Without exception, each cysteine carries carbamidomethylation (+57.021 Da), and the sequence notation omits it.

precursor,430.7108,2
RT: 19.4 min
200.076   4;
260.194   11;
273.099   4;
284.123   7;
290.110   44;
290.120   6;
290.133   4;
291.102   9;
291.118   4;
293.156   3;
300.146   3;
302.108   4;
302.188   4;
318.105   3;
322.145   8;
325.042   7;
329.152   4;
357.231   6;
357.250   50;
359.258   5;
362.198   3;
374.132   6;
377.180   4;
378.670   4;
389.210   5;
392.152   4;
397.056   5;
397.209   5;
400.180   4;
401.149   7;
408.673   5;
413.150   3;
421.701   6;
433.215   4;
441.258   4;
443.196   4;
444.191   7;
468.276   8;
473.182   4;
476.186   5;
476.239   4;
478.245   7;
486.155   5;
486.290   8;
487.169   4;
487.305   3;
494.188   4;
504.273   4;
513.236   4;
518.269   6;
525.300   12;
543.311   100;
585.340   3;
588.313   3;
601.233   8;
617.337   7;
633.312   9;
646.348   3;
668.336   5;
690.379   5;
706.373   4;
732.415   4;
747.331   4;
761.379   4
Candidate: D[-18.0106]GYGEPIK
Posterior probability: 90%
Other candidates: -
Modifications: dehydration on D1; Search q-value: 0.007; Order not fixed by the main ion series: D1-G2, I7-K8
Assigned peaks: 260.194: y2, 357.250: y3, 486.290: y4, 543.311: y5, 706.373: y6, 318.105: b3, 601.233: b6, 468.276: y4-H2O, 525.300: y5-H2O, 486.155: b5-H2O, 290.110: a3, 421.701: precursor-H2O++, 284.123: int. GEP, 397.209: int. GEPI

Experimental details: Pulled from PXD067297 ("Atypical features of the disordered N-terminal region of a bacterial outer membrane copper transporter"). The sample was obtained from Caulobacter vibrioides NA1000. Experimental condition: strain: NA1000; medium: PYE. Enzyme: trypsin. Note that the instrument was timsTOF Pro.